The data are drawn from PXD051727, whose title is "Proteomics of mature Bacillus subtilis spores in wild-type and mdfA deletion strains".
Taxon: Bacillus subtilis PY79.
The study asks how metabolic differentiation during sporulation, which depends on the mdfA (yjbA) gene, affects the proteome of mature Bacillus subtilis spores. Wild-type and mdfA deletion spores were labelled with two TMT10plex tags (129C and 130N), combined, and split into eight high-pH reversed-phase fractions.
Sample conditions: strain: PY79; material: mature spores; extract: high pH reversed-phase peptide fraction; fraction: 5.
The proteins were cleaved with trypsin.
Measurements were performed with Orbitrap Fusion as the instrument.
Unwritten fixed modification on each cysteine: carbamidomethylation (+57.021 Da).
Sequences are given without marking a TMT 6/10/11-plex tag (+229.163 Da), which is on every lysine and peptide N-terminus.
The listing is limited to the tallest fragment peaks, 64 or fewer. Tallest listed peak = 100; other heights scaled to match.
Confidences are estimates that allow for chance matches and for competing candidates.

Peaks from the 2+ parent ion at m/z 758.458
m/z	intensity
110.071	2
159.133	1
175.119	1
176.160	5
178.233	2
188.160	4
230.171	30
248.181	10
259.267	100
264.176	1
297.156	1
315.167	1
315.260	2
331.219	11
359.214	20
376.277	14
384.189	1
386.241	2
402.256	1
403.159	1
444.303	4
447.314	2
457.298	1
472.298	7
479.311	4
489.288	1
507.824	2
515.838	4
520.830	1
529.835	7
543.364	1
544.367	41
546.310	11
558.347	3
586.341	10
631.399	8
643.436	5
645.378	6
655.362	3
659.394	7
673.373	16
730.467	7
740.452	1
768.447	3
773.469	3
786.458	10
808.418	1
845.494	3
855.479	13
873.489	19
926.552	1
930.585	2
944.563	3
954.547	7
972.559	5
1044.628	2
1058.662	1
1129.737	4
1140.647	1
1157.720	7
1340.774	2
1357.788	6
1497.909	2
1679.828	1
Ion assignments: 230.171 whole tag; 297.156 internal INS-H2O; 315.167 internal INS; 331.219 a1; 359.214 b1; 376.277 y1; 444.303 a2; 447.314 y2; 472.298 b2; 544.367 y3; 558.347 a3; 586.341 b3; 643.436 y4; 645.378 a4; 655.362 b4-H2O; 673.373 b4; 730.467 y5; 768.447 b5-H2O; 786.458 b5; 845.494 a6; 855.479 b6-H2O; 873.489 b6; 930.585 y7; 944.563 a7; 954.547 b7-H2O; 972.559 b7; 1044.628 y8; 1140.647 b9; 1157.720 y9
What it could be:
* EINSISVPAK (confidence 99%)
Modifications: only the fixed ones
Molecular formula: C62[13C]8H120N14[15N]2O20
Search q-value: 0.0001
From protein: Putative sugar lactone lactonase YvrE (yvrE, O34940)
Species: Bacillus subtilis
Precursor neutral mass: 1514.901 Da
Residues whose order the peaks leave open: none